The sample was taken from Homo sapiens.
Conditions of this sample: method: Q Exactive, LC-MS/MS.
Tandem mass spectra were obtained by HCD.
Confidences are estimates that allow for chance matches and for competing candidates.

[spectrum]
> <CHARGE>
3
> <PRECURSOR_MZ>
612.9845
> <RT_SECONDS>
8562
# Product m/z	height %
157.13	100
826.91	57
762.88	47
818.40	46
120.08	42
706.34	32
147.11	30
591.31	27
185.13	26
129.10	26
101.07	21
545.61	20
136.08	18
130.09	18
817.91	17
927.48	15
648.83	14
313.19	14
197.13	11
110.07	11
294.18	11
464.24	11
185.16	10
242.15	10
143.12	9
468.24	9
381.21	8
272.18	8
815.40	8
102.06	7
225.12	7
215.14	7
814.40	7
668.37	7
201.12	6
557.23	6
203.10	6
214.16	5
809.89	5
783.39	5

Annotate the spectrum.
immonium Q 101.07; immonium E 102.06; immonium F 120.08; y1-H2O 129.10; y1-NH3 130.09; y1 147.11; a2 157.13; b2 185.13; internal SL 201.12; internal IQ-CO 214.16; internal IQ 242.15; y2 294.18; b3 313.19; y3 381.21; y4 468.24; y10++ 591.31; y11++ 648.83; y6 668.37; y12++ 706.34; y13++ 762.88; y7 783.39; y14-H2O++ 817.91; y14-NH3++ 818.40; y14++ 826.91

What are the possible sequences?
AIQLDDERIDSLSSFK, high, 99%

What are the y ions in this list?
y1, y2, y3, y4, y6, y7, y10, y11, y12, y13 and y14.

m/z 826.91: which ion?
At m/z 826.91 the ion is y14++, which denotes the last 14 residues (QLDDERIDSLSSFK), charge 2+.

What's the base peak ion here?
m/z 157.13 is identified as a2, representing the first 2 residues (AI), charge 1+, minus CO.